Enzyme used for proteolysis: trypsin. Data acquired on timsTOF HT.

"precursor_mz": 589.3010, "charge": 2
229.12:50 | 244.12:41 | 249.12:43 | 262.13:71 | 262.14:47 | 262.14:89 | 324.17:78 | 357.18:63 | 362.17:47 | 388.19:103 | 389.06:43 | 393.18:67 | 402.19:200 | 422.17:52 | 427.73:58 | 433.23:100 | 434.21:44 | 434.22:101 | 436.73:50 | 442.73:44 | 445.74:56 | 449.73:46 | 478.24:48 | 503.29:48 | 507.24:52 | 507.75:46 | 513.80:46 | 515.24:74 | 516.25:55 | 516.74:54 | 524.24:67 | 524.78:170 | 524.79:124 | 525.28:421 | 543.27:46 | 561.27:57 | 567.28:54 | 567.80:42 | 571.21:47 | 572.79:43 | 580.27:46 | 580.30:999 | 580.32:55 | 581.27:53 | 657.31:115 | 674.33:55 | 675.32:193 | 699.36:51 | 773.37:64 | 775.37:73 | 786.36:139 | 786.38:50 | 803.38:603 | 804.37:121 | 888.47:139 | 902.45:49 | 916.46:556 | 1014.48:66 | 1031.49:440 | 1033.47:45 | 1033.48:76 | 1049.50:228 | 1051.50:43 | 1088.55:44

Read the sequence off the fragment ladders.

Precursor at m/z 589.3010 and 2+, hence neutral mass 1176.587 Da.

b ladder, read from the N-terminal end, beginning with a proton (1.007):
b? 433.23: +432.22 = a stretch of undetermined residues
b? 561.27: +128.04 = Q
b? 675.32: +114.05 = N
b? 803.38: +128.06 = Q
b? 916.46: +113.08 = L/I
b? 1031.49: +115.03 = D
Going from the last b ion to the whole peptide (MH+ minus water): 128.09 = K

The steps fix [432.22]QNQLDK, where a mass stands for residues that they leave open. L = Leu or Ile.

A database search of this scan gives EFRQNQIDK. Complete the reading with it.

EFR weighs 432.212, for the gap of 432.22.
Its calculated mass is 1176.589 Da, and the precursor gives 1176.587.

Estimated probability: 0.99
Fragment ions:
* 262.14 = y2 +DK
* 503.29 = y4 +QI
* 524.78 = y8++
* 433.23 = b3 +EFR
* 561.27 = b4 +Q
* 675.32 = b5 +N
* 803.38 = b6 +Q
* 402.19 = b6++
* 916.46 = b7 +I
* 1031.49 = b8 +D
* 516.25 = b8++
* 442.73 = y7-NH3++
* 543.27 = b4-H2O
* 657.31 = b5-H2O
* 786.36 = b6-NH3
* 393.18 = b6-H2O++
* 449.73 = b7-H2O++
* 1014.48 = b8-NH3
* 507.24 = b8-H2O++
* 249.12 = a2
* 888.47 = a7
* 580.30 = precursor-H2O++
* 229.12 = int ID
* 357.18 = int QID